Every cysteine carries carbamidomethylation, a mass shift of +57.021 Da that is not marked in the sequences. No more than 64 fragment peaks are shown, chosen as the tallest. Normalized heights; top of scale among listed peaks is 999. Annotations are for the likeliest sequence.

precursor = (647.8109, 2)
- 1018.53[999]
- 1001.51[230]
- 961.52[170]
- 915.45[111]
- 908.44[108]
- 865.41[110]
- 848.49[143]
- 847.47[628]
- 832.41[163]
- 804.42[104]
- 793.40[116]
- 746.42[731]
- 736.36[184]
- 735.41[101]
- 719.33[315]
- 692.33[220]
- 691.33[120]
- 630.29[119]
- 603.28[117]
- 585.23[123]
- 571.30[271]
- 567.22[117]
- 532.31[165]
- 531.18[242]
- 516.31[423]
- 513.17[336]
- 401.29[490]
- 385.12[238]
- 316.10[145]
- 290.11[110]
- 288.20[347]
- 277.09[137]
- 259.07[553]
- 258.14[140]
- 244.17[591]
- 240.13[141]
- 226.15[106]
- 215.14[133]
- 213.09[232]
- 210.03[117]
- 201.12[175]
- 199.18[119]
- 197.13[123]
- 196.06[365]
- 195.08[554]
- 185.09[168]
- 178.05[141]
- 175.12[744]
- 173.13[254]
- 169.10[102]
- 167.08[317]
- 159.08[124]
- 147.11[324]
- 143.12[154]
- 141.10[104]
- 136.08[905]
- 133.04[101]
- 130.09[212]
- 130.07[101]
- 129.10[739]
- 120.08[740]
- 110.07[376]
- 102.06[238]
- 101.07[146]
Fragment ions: [(175.12, "y1 +R"), (288.20, "y2 +I"), (401.29, "y3 +I"), (516.31, "y4 +D"), (746.42, "y6 +VM"), (847.47, "y7 +T"), (961.52, "y8 +N"), (1018.53, "y9 +G"), (277.09, "b2 +EM(ox)"), (1001.51, "y9-NH3"), (213.09, "b2-CH4SO"), (259.07, "b2-H2O"), (316.10, "b3-H2O"), (531.18, "b5-H2O"), (102.06, "a1")]
Top candidate: EM(ox)GNTVMDIIR
ID confidence: confident, 99%
Modifications: oxidation on M2
Mass error: +1.2 ppm
Matched intensity: 37%
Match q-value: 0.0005
From protein: CD82 antigen (Cd82, P40237)
Location: 116-126
Residues the ladder does not order: E1-M2, V6-M7

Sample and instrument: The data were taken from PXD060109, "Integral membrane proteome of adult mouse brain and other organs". Sample from Mus musculus. Experimental condition: genotype: wild type; material: lung; extract: integral membrane fraction (carbonate-extracted); time: adult. Protein digestion was performed with trypsin.